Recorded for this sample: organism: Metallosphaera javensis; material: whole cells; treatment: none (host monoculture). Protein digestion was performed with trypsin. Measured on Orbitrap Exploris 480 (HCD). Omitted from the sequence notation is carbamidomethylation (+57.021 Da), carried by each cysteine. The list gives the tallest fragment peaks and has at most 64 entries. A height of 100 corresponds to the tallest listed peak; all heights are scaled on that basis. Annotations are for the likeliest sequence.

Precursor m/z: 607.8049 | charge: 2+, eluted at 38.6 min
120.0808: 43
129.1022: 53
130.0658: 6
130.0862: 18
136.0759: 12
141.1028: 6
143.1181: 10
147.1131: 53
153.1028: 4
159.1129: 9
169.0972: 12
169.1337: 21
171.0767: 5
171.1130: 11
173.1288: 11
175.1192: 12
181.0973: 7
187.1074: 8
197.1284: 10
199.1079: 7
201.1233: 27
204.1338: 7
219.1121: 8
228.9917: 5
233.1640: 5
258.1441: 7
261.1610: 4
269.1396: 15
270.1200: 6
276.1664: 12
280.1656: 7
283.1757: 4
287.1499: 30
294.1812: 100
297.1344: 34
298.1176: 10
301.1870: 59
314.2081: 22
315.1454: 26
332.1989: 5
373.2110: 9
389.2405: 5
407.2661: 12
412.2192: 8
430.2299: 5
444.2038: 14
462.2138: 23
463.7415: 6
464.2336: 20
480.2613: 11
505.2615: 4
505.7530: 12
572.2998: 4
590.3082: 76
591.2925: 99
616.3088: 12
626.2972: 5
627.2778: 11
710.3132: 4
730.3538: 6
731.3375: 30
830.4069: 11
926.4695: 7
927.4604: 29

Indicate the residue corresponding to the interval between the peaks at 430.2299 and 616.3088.
The distance between the peaks is 186.0789, which fits the residue mass of tryptophan (W), 186.0793.

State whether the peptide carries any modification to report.
Yes. To report: deamidation on N6.

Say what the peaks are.
147.11 is y1; 204.13 is y2; 301.19 is y3; 430.23 is y4; 616.31 is y5; 731.34 is y6; 830.41 is y7; 927.46 is y8; 464.23 is y8++; 187.11 is b2; 129.10 is y1-H2O; 130.09 is y1-NH3; 283.18 is y3-H2O; 412.22 is y4-H2O; 505.75 is y9-H2O++; 169.10 is b2-H2O; 159.11 is a2; 627.28 is internal PVN[Deamidated]WE

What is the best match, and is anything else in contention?
* VSTPVN[Deamidated]WEPGK	almost certain, 98%

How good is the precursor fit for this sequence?
Against the calculated m/z of 607.8062, the error is -2.2 ppm.

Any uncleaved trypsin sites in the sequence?
Zero.

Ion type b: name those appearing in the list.
b2.

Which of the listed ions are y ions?
y1, y2, y3, y4, y5, y6, y7 and y8.